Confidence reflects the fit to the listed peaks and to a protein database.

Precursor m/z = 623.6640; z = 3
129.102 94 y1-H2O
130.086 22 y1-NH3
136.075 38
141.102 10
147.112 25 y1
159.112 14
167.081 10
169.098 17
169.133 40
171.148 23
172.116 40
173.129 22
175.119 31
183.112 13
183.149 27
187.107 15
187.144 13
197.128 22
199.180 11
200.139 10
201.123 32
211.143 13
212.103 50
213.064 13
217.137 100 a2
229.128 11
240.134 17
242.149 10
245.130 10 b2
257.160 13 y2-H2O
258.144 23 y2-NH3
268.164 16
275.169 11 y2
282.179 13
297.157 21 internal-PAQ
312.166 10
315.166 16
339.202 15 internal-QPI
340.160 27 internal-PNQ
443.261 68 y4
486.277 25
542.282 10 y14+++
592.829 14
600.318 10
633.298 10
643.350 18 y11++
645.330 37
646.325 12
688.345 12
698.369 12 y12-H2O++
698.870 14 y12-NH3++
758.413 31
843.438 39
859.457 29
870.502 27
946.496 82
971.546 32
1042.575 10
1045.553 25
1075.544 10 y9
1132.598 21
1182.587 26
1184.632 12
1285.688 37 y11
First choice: MIPNQPIVFRDDPAQK, probability 0.90
Mods: none; Calculated mass: 1867.9615 Da; Precursor mass error: +4.7 ppm; Matched intensity: 34%; Species: Dreissena polymorpha; Observed mass: 1867.970 Da

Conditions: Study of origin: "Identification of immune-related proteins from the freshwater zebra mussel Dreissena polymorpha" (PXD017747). Taxon: Dreissena polymorpha. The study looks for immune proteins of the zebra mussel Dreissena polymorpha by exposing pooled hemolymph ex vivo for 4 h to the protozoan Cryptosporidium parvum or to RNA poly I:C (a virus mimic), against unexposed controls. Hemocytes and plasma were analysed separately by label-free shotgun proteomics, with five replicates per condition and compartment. Enzyme: trypsin. Tandem mass spectra were obtained on Q Exactive HF.